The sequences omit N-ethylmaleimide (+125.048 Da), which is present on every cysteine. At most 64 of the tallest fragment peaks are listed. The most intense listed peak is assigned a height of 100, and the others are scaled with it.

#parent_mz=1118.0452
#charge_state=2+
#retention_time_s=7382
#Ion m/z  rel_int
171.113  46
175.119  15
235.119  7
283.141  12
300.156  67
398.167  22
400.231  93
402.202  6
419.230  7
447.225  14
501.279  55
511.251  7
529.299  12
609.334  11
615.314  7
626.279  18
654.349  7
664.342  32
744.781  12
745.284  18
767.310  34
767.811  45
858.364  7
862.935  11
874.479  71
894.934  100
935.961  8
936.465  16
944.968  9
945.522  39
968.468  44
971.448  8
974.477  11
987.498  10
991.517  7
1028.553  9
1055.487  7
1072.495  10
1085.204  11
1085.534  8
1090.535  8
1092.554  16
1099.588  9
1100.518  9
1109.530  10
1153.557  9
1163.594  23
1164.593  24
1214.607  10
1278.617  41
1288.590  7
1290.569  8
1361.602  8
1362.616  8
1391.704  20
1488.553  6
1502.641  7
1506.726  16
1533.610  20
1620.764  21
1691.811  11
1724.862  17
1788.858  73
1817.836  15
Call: GIEFPANDLDAM(ox)APIYTPQR (99%)
Elemental formula: C99H151N25O32S | Calculated monoisotopic mass: 2234.0678 Da | Explained intensity: 76% | Backbone bonds with an ion: 16 of 19 | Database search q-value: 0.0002 | From protein: GH05942p (DmTOM1, Q9VSZ1) | Organism: Drosophila melanogaster | Precursor neutral mass: 2234.076 Da
Identified fragments:
171.113 → b(2)
175.119 → y(1)
283.141 → int(PAN)
300.156 → b(3)
398.167 → int(PAND)
400.231 → y(3)
419.230 → a(4)
447.225 → b(4)
501.279 → y(4)
511.251 → int(PANDL)
615.314 → b(6)
626.279 → int(PANDLD)
664.342 → y(5)
862.935 → y(16)-CH4SO(2+)
874.479 → y(7)
894.934 → y(16)(2+)
936.465 → y(17)-CH4SO(2+)
945.522 → y(8)
968.468 → y(17)(2+)
1028.553 → y(9)-CH4SO
1072.495 → b(10)
1092.554 → y(9)
1099.588 → y(10)-CH4SO
1109.530 → precursor-NH3(2+)
1163.594 → y(10)
1164.593 → y(10)+i
1278.617 → y(11)
1290.569 → b(12)
1361.602 → b(13)
1362.616 → b(13)+i
1391.704 → y(12)
1506.726 → y(13)
1620.764 → y(14)
1691.811 → y(15)
1724.862 → y(16)-CH4SO
1788.858 → y(16)
1817.836 → b(17)-H2O

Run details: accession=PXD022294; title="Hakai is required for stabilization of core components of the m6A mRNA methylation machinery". The analysed material came from Drosophila melanogaster. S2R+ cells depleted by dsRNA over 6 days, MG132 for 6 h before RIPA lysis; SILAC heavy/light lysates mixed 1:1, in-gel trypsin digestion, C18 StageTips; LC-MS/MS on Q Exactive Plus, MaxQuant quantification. Sample details: strain: S2R+; material: cells; silac mix: Hakai knockdown (heavy) vs lacZ control knockdown (light), forward. Protein cleavage by trypsin. Data were collected with HCD fragmentation on Q Exactive Plus.